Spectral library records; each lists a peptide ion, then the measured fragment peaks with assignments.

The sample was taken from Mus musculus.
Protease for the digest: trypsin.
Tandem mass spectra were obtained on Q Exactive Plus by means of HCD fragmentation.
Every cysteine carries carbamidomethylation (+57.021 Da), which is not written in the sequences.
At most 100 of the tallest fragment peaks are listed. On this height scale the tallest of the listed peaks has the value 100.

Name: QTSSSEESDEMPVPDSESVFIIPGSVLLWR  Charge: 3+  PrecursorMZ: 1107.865
229.118 1
230.112 3 b2
233.164 4 internal FI-CO
242.113 1 internal PGS
261.159 2 internal FI
282.108 4
286.102 2
300.121 5 b3-NH3
325.187 1
332.111 1 internal ESD
334.178 1 internal SVF
341.181 1 internal PGSV
361.195 2 y2
383.155 1
401.169 1
411.150 8
429.162 13 internal PDSE
454.262 1 internal PGSVL
456.169 1
464.274 8 y8^2+
474.280 2 y3
480.170 1
498.182 12
516.193 7 internal PDSES
567.352 1 internal PGSVLL
569.262 1
579.242 2
587.273 2
587.364 3 y4
597.252 12
615.260 4 internal PDSESV
625.284 2 internal PVPDSE
628.335 5
629.347 1
641.333 4
660.299 1
686.442 1 y5
694.300 4
703.858 1
712.318 1
726.317 2
732.263 2 b7-NH3
734.346 1
744.319 3
749.290 2 b7
762.331 6
773.465 1 y6
775.358 1
791.404 1
793.373 1
819.303 1 b8-NH3
830.493 6 y7
847.419 1
857.404 1
875.414 5
909.529 1 y8-H2O
910.509 1 y8-NH3
924.415 1
927.342 1
927.540 100 y8
934.333 2 b9-NH3
940.440 1
951.354 3 b9
952.343 1
958.451 2
988.493 3
1040.448 1
1040.625 30 y9
1045.360 1
1062.388 4 b10-H2O
1063.369 5 b10-NH3
1071.521 1
1080.394 6 b10
1109.528 1
1153.711 17 y10
1155.705 5
1175.392 2
1176.427 1
1193.422 5 b11-H2O
1194.424 5 b11-NH3
1195.411 1
1211.435 12 b11
1213.424 1
1238.576 3
1257.670 3
1300.776 28 y11
1325.605 3
1389.550 6 b13-H2O
1390.546 8 b13-NH3
1399.858 2 y12
1400.864 3 y12 isotope
1407.556 19 b13
1438.694 4
1486.872 4 y13
1915.037 3 y17
P(correct): 99%

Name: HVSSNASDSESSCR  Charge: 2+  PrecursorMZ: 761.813
110.072 31 H immonium
138.056 15
138.066 5
175.120 4 y1
204.086 5
209.140 76 a2
237.135 60 b2
276.148 6
378.102 4
384.800 4
580.453 4
612.606 4
725.286 15 y6
752.809 5 precursor-H2O^2+
805.341 5
927.353 16 y8
998.383 8 y9
1007.924 4
1199.453 8 y11
1249.318 5
1260.029 4
1268.476 5 y12-H2O
1269.470 6 y12-NH3
1286.493 100 y12
1385.557 16 y13
P(correct): 99%

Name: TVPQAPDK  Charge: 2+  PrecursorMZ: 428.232
60.045 4
61.011 2
66.354 2
70.066 51 P immonium
72.081 16 V immonium
72.816 2
74.061 11 a1
84.045 9 Q-NH3 immonium
84.081 30 K-NH3 immonium
86.097 60
87.056 2
88.040 4 D immonium
97.728 2
101.071 13 Q immonium
101.108 2 K immonium
102.055 8
104.053 12
110.071 23
112.087 2
115.087 4
120.081 4
128.107 3
129.066 2
129.102 36 y1-H2O
130.065 3
130.086 11 y1-NH3
133.061 3
136.076 7
141.102 3 internal AP-CO
146.063 2
147.113 19 y1
158.092 2
169.097 3 internal AP
171.113 2
173.128 100 a2
175.119 10
183.149 2
187.089 5
198.058 8
198.122 3 internal PQ-CO
199.107 3
199.180 14
201.123 20 b2
203.084 5
213.087 4 internal PD
215.084 3
215.138 3
223.155 4
226.118 16 internal PQ
226.155 2
227.175 2
230.113 40
234.145 3
235.093 2
244.093 2
244.165 7
249.098 2
251.149 2
262.139 3 y2
267.107 4
279.082 4
297.155 19 internal PQA
319.172 5
319.660 6 y6-NH3^2+
328.173 42 y6^2+
329.189 2
331.159 5
341.182 3 y3-H2O
343.233 2
357.188 4
359.028 6
359.192 21 y3
367.173 4
382.134 2
392.261 5
396.675 4
399.161 8
400.267 5
430.230 20 y4
439.158 2
447.231 6
469.276 3
496.210 3
509.234 6 internal PQAPD
527.244 2
530.268 3
541.264 4 y5-NH3
558.287 6 y5
578.270 13
594.267 2
607.281 3
611.277 3
612.205 2
628.268 4
655.340 38 y6
661.303 3
717.386 2
719.299 2
725.309 2
741.353 2
P(correct): 99%

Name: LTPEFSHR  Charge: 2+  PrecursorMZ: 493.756
70.066 67 P immonium
70.070 2
72.081 11
74.060 4 T immonium
75.036 2
83.061 3
84.045 7 E-H2O immonium
84.081 7
85.820 4
86.097 99 L/I immonium
97.728 2
101.071 6
102.055 4 E immonium
110.071 16 H immonium
112.087 4 R-NH3 immonium
115.087 2
120.081 5 F immonium
125.107 5
129.102 12
130.086 6
136.075 13
142.122 19
143.081 2
143.117 2
147.112 7
152.107 9
154.097 11
155.081 8
157.096 2
158.092 5 y1-NH3
169.133 6
172.107 9
175.118 38 y1
181.096 4 internal TP-H2O
182.092 17
183.075 4
185.091 1
187.144 38 a2
199.107 28 internal TP
199.180 5
200.101 6
201.122 3
209.091 2 internal PE-H2O
215.139 22 b2
218.149 2
225.097 4 internal SH
227.102 26 internal PE
240.096 1
243.134 3
244.127 2
244.165 2
286.150 5
288.202 5
295.177 5
296.158 3
303.177 5
312.178 4 y2
313.186 6
322.183 3
329.159 4 y5-H2O^2+
368.679 5
374.170 4 internal PEF
377.685 3 y6-H2O^2+
386.689 100 y6^2+
388.206 1
399.208 14 y3
408.258 2
414.215 2
431.236 16
437.215 5 y7^2+
442.208 3
450.246 3
477.248 2
484.268 24
485.264 5
542.263 3
543.251 4
546.277 70 y4
560.276 31
570.264 2
579.290 2
582.356 2
598.258 3 internal PEFSH
643.340 3
657.308 2 y5-H2O
667.355 3
673.362 30
675.319 45 y5
698.346 3
708.328 2
755.344 4 y6-NH3
763.405 1
772.371 72 y6
775.402 3
786.444 24
801.427 1
823.355 4
850.441 4
857.486 5
883.397 2
P(correct): 99%

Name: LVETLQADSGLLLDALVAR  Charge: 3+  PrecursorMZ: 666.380
143.117 2 internal GL-CO
145.097 2
147.113 6
157.133 2 internal AL-CO
159.077 2
159.091 2
169.133 2
171.113 2 internal GL
173.092 2
173.129 2
175.119 22 y1
182.081 3
183.149 2
185.128 3 internal AL
185.164 19 a2
187.144 7 internal TL-CO
197.128 5 internal TL-H2O
199.180 15 internal LL-CO
201.123 9 internal VE-CO
211.143 2
213.087 2
213.159 14 b2
215.138 6 internal TL
227.174 8 internal LL
229.116 2 internal VE
233.165 2
242.149 7 internal LQ
243.133 4
246.156 12 y2
258.145 2 internal SGL
283.143 6
284.197 2 internal GLL
294.182 2
300.155 9 internal LDA
315.128 3 internal QAD
326.170 3
328.195 2 y3-NH3
342.202 8 b3
343.198 3 internal TLQ
345.224 19 y3
355.163 2
359.028 2
385.246 2
399.222 3 internal DALV
413.240 2 internal LLDA
425.240 6 b4-H2O
428.212 2 internal LQAD
439.253 2
443.249 7 b4
445.246 2
458.308 20 y4
472.242 2 internal ETLQ
509.238 2
515.332 2
528.337 4 a5
529.274 2
529.345 52 y5
538.321 7 b5-H2O
556.332 5 b5
569.294 2
594.303 3
639.371 5
644.372 100 y6
656.360 2
658.304 2
660.369 2 precursor-H2O^3+
684.390 6 b6
685.360 2
692.447 2
718.346 2
746.333 7
755.425 2 b7
757.456 78 y7
760.417 2
773.461 3
786.396 3
810.325 15
813.415 2
831.421 3
844.383 2
853.425 2 b8-NH3
869.428 2
870.549 32 y8
876.463 2
898.438 2
915.441 2
923.408 2
952.508 2
978.472 2
983.617 2 y9
996.501 14 b10-H2O
1014.511 15 b10
1028.523 2
1036.488 2
1040.640 7 y10
1041.628 2
1049.527 2
1109.582 5 b11-H2O
1110.565 2 b11-NH3
1127.612 8
P(correct): 99%